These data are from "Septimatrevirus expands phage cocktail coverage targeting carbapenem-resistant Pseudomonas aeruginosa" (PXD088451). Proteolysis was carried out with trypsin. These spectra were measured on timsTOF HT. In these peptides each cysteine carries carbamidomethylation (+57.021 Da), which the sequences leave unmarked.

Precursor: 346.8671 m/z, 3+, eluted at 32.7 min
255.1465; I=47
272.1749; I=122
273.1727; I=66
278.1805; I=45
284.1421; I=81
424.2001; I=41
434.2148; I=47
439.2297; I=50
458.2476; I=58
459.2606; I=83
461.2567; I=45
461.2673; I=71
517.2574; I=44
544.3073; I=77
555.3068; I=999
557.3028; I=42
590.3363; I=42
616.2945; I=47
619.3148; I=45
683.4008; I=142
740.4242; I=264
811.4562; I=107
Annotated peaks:
- 272.1749: y2
- 458.2476: y3
- 555.3068: y4
- 683.4008: y5
- 740.4242: y6
- 811.4562: y7
- 255.1465: y2-NH3
- 284.1421: int(PW)
Candidates, best first:
1) VQAGKPWPR (confidence 0.99)
Modifications: none; Monoisotopic mass: 1037.5770 Da; Explained intensity: 71%; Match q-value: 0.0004; Neutral mass: 1037.579 Da; Residues the ladder does not order: V1-Q2, P8-R9